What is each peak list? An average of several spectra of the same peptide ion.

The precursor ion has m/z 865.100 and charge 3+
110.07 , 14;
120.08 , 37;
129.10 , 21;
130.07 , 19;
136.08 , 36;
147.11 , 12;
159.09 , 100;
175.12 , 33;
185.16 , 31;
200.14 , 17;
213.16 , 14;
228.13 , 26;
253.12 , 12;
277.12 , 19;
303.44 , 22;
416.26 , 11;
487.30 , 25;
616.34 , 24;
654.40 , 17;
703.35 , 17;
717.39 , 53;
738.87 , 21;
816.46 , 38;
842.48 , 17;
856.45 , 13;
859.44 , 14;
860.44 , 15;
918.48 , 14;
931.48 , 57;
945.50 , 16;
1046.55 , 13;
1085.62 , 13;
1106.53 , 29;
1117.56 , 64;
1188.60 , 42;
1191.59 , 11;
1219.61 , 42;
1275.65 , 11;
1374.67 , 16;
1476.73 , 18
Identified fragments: 175.12 is y1, 416.26 is y3, 487.30 is y4, 616.34 is y5, 717.39 is y6, 816.46 is y7, 931.48 is y8, 1117.56 is y9, 1188.60 is y10, 1374.67 is y11, 654.40 is b6, 1106.53 is b9, 1219.61 is b10, 703.35 is b11(2+), 1476.73 is b12, 738.87 is b12(2+), 120.08 is b2-17(2+), 136.08 is imm Y, 159.09 is imm W
Interpretation: VRELGVYC[Carbamidomethyl]ELWAWDVTEAQIR [firm]
Monoisotopic mass: 2592.2795 Da
Explained intensity: 66%
Backbone bonds with an ion: 12 of 20
Species: Escherichia coli

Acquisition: The biological source of the sample is Escherichia coli. These are HCD spectra.